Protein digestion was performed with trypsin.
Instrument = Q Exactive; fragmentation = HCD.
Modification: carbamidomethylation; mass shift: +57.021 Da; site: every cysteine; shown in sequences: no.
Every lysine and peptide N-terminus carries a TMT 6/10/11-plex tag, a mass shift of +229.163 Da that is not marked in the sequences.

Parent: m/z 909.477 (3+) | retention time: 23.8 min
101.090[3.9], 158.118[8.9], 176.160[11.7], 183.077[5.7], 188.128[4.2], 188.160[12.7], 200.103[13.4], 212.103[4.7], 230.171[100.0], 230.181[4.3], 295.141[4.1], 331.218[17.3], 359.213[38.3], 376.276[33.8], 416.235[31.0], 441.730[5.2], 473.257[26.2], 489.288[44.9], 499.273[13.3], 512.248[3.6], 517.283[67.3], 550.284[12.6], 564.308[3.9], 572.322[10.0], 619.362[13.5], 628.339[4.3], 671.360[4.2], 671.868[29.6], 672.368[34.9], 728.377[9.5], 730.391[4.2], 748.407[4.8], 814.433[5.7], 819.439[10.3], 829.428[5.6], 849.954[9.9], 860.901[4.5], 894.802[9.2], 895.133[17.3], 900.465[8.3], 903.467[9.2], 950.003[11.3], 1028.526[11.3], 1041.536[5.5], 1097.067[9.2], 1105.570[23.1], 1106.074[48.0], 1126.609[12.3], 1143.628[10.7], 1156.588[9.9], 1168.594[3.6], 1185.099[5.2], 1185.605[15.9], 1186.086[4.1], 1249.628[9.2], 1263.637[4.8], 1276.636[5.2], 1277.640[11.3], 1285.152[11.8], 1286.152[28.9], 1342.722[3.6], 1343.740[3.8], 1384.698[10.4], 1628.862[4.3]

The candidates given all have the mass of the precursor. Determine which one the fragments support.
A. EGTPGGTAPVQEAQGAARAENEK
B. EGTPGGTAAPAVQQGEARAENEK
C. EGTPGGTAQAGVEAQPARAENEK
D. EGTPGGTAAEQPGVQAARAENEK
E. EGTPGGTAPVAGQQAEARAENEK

EGTPGGTAQAGVEAQPARAENEK, candidate C. Ion types: b and y; matched: 13 for A, 13 for B, 21 for C, 13 for D and 13 for E.

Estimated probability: 0.99
Explained peaks:
y1: 376.276
y3: 619.362
y4: 748.407
y5: 819.439
y8: 1143.628
y8^2: 572.322
y10: 1342.722
y10^2: 671.868
y13^2: 814.433
y14^2: 849.954
y20^2: 1105.570
b1: 359.213
b2: 416.235
b3: 517.283
b5: 671.360
b6: 728.377
b7: 829.428
b8: 900.465
b9: 1028.526
b11: 1156.588
b13: 1384.698
y4-18: 730.391
y8-17: 1126.609
y20-17^2: 1097.067
b3-18: 499.273
a1: 331.218
a3: 489.288
parent-18^3: 903.467
internal AQ: 200.103
internal PGG: 212.103
internal PGGTAQ: 512.248
intact tag: 230.171
y10^2 M+1: 672.368
y20^2 M+1: 1106.074